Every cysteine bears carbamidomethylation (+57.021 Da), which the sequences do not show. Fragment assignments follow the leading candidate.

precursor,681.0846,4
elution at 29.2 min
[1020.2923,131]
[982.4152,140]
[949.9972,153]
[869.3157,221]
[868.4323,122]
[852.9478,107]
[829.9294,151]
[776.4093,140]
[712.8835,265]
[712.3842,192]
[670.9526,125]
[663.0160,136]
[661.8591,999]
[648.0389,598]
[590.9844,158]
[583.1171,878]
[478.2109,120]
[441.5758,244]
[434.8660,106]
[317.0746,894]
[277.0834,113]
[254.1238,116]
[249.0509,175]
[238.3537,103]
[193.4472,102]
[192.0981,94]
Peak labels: y11^2+ at 661.8591, y11^3+ at 441.5758, y12^2+ at 712.3842, y13^2+ at 776.4093, b8 at 869.3157, b9 at 982.4152, y12^2+ M+1 at 712.8835
Assignment: AEDAHTEDLSTQTPQQEGLPERLR
How sure: 0.60
Observed mass: 2720.309 Da

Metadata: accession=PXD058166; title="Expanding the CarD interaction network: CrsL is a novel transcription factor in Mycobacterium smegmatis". Sample origin: Mycolicibacterium smegmatis. Recorded for this sample: material: cells; genotype: wild type (untagged); time: exponential phase (6 h); medium: Middlebrook 7H9 with 0.2% glycerol and 0.05% Tween 80; extract: anti-FLAG immunoprecipitation eluate. The digestion used trypsin. The spectra come from Orbitrap Fusion Lumos, and fragmentation was by HCD.